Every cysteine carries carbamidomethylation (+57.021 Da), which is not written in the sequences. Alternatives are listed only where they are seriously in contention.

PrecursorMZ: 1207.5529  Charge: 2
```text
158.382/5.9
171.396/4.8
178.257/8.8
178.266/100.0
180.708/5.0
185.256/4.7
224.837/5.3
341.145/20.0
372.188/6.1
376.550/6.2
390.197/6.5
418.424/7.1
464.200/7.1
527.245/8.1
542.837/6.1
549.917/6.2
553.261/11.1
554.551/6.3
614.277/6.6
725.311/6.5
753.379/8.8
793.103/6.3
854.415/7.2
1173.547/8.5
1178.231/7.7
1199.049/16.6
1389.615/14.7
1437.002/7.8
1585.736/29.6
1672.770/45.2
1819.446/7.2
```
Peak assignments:
341.15 → internal PDQ
372.19 → y3-H2O
390.20 → y3
527.25 → internal PDQVS
553.26 → y4
725.31 → b7-NH3
753.38 → y6
1173.55 → y10
1199.05 → p-NH3^2
1389.62 → y12
1585.74 → y14
1672.77 → y15
Interpretation: QSSPDQVSPVSEMTSTSLYQDK
Conf.: 0.90
PTMs: none; Elemental formula: C100H160N26O41S; Monoisotopic mass: 2413.0955 Da; Error: -1.8 ppm; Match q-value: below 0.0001; From protein: Microtubule associated protein 1B (MAP1B, A0A096NBM8); Location: 1552-1573; Precursor neutral mass: 2413.091 Da

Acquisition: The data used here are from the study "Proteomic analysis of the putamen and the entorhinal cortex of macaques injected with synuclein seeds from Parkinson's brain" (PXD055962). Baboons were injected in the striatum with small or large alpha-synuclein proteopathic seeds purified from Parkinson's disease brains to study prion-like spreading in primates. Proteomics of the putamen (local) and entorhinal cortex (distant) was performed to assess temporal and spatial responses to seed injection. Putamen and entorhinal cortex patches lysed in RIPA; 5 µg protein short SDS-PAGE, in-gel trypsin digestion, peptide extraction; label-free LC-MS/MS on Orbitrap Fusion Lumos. Conditions of this sample: organism: Papio (baboon). The peptides result from digestion with trypsin. Run on Orbitrap Fusion Lumos, fragmented with HCD.